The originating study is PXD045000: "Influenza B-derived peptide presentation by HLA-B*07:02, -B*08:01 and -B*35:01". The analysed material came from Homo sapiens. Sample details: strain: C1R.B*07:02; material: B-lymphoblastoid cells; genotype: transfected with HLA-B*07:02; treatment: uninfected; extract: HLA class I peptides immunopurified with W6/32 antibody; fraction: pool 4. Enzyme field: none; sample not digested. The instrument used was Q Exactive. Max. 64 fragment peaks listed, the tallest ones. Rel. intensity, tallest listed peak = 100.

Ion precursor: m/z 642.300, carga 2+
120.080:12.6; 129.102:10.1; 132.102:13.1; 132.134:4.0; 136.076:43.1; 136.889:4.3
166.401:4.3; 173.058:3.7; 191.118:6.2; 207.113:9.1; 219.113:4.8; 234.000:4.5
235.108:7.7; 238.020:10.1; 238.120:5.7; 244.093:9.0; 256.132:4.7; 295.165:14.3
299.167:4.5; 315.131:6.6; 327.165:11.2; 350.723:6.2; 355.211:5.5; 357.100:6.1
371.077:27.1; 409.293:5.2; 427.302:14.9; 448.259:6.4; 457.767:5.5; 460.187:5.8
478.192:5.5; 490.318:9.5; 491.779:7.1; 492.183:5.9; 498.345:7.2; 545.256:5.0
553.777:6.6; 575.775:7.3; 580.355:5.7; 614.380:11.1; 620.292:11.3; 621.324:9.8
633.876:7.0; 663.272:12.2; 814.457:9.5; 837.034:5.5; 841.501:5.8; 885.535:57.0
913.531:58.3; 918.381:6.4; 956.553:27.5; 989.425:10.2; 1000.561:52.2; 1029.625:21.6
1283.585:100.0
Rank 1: AYDGAGQPSAAYL
Probability correct: 0.99
Alternatives: -
Mods: none
Calculated monoisotopic mass: 1282.5830 Da
Explained intensity: 32%
Species: Homo sapiens
Identified fragments:
y1: 132.10
y2: 295.17
y6: 621.32
b2: 235.11
b5: 478.19
b7: 663.27
b10: 918.38
b11: 989.43
b5-H2O: 460.19
a2: 207.11
precursor: 1283.59
Y immonium: 136.08